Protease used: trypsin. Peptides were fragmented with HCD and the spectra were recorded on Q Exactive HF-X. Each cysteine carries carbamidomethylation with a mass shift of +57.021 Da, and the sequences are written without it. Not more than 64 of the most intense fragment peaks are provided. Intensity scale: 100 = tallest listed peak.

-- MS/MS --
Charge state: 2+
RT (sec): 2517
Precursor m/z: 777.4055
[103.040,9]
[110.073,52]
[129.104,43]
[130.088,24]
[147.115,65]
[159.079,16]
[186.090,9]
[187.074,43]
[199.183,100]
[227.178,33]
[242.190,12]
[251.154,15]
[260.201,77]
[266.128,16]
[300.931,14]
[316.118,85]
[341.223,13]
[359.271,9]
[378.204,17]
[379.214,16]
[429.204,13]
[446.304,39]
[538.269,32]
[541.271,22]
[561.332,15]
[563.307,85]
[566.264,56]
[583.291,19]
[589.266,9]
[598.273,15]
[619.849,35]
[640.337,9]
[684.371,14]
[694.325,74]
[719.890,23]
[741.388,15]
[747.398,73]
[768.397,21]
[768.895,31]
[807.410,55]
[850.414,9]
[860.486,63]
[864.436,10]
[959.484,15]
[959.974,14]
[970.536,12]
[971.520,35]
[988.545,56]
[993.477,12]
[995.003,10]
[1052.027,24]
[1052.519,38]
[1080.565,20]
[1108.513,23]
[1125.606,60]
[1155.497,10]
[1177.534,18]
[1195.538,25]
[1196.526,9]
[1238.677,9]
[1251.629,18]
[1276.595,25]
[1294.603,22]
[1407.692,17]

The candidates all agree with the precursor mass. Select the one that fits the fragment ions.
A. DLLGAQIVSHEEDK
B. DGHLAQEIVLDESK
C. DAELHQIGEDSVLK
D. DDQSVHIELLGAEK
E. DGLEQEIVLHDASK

C
How many b and y ions does each candidate match? 3 for A, 4 for B, 26 for C, 3 for D and 3 for E.

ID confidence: 0.99
Peak labels: y(1) at 147.115, y(2) at 260.201, y(3) at 359.271, y(4) at 446.304, y(5) at 561.332, y(7) at 747.398, y(8) at 860.486, y(9) at 988.545, y(10) at 1125.606, y(10)(2+) at 563.307, y(11)(2+) at 619.849, y(12)(2+) at 684.371, y(13)(2+) at 719.890, b(2) at 187.074, b(3) at 316.118, b(4) at 429.204, b(5) at 566.264, b(6) at 694.325, b(7) at 807.410, b(8) at 864.436, b(9) at 993.477, b(10) at 1108.513, b(11) at 1195.538, b(11)(2+) at 598.273, b(12) at 1294.603, b(13) at 1407.692, y(1)-H2O at 129.104, y(1)-NH3 at 130.088, y(2)-H2O at 242.190, y(9)-H2O at 970.536, y(9)-NH3 at 971.520, b(11)-H2O at 1177.534, b(11)-H2O(2+) at 589.266, b(12)-H2O at 1276.595, a(2) at 159.079, a(5) at 538.269, precursor-H2O(2+) at 768.397, precursor-NH3(2+) at 768.895, int(LH) at 251.154, int(HQ) at 266.128, int(LHQ) at 379.214, imm H at 110.073
Probably mixed in: IINASSQAGHVGNPELTVYSGSK, 3+, precursor 777.08. Ions: b(2) at 227.178, b(3) at 341.223, y(4) at 378.204, y(5) at 541.271, y(6) at 640.337, y(7) at 741.388, y(10) at 1080.565